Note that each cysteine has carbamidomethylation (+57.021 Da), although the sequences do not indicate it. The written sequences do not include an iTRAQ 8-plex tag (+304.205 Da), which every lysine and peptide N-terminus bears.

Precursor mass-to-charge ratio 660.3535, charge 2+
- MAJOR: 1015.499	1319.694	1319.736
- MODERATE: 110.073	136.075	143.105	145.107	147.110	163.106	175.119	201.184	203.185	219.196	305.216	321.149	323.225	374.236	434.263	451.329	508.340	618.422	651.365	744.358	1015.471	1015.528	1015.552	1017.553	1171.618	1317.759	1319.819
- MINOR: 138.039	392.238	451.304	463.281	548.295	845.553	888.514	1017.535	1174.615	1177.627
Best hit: SAIASTFYR
Est. probability: 90%
Matched intensity: 10%
Backbone bonds with an ion: 4 of 8
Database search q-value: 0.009
Neutral mass: 1318.692 Da
Stretches of unproven order: A4-Y8
Peaks accounted for: 175.119 is y1, 744.358 is y6, 392.238 is b1, 463.281 is b2, 651.365 is p-H2O²⁺, 136.075 is imm Y

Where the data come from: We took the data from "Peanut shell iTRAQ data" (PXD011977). The biological source of the sample is Arachis hypogaea. Recorded for this sample: run type: fraction series; material: shell; extract: high-pH reversed-phase peptide fraction; itraq channels: mixed treatment conditions. The enzyme used for digestion was trypsin. Instrument for these spectra: TripleTOF 5600.